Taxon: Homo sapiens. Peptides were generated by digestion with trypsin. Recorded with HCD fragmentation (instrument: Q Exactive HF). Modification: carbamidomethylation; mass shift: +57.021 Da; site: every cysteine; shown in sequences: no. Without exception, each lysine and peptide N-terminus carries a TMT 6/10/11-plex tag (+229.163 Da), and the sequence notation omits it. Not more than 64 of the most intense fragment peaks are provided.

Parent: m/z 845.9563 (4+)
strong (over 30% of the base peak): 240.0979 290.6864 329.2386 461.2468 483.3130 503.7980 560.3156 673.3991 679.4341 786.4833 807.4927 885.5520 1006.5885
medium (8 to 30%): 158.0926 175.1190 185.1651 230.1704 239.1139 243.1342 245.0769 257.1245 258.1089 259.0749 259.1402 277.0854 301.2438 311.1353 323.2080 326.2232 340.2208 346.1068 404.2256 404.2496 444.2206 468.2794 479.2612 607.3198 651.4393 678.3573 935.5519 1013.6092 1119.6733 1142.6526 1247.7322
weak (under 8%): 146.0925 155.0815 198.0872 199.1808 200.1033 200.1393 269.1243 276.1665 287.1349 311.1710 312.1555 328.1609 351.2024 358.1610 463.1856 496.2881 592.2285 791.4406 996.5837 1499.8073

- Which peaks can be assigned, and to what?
  int. PG	155.0815
y1-NH3	158.0926
y1	175.1190
int. QA	200.1033
whole tag	230.1704
int. EQ-H2O	240.0979
int. EI	243.1342
int. DE	245.0769
int. QQ	257.1245
int. EQ	258.1089
int. EM(+15.99)-H2O	259.0749
y2-NH3	259.1402
int. QSA-H2O	269.1243
y2	276.1665
int. EM(+15.99)	277.0854
int. QSA	287.1349
a1	301.2438
int. QQA	328.1609
b1	329.2386
int. PGPV	351.2024
int. LDE	358.1610
y4	404.2256
y5-NH3	444.2206
y5	461.2468
int. M(+15.99)SLD	463.1856
int. PGPVQ	479.2612
b3	483.3130
y6	560.3156
int. PGPVQQ	607.3198
a5	651.4393
y7	673.3991
b5	679.4341
y8	786.4833
b6	807.4927
y9	885.5520
b7	935.5519
y10-NH3	996.5837
b8	1006.5885
y10	1013.6092
b9	1119.6733
y11	1142.6526
b10	1247.7322
y14	1499.8073

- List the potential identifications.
  VPGPVQQALQSAEM(+15.99)SLDEIEQVILVGGATR
Match confidence: confident, 99%

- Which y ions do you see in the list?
  y1, y2, y4, y5, y6, y7, y8, y9, y10, y11 and y14.

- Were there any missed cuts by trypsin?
  No, none.

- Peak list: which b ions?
  b1, b3, b5, b6, b7, b8, b9 and b10.